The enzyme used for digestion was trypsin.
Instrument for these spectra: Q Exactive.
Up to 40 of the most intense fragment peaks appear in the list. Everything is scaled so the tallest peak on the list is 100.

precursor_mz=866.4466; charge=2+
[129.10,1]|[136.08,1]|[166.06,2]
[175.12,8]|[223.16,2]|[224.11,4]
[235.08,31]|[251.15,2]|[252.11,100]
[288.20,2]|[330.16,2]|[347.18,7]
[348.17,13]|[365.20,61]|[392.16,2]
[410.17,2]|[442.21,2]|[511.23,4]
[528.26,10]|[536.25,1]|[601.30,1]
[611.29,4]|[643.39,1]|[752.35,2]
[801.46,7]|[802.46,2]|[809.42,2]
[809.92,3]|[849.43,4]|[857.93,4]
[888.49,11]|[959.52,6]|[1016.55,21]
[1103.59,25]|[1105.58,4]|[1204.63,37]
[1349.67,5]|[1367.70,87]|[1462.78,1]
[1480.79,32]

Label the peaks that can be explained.
immonium Y 136.08, y1 175.12, internal-HI-CO 223.16, a2 224.11, b2-NH3 235.08, internal-HI 251.15, b2 252.11, y2 288.20, b3-H2O 347.18, b3-NH3 348.17, b3 365.20, b4-NH3 511.23, b4 528.26, b11-H2O++ 536.25, b5-H2O 611.29, y6 643.39, y8 801.46, y16++ 809.42, precursor-NH3++ 857.93, y9 888.49, y10 959.52, y11 1016.55, y12 1103.59, y13 1204.63, y14-H2O 1349.67, y14 1367.70, y15-H2O 1462.78, y15 1480.79

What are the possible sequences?
NHIYTSGASGTNAAVIR - 99%

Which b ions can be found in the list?
b2, b3 and b4.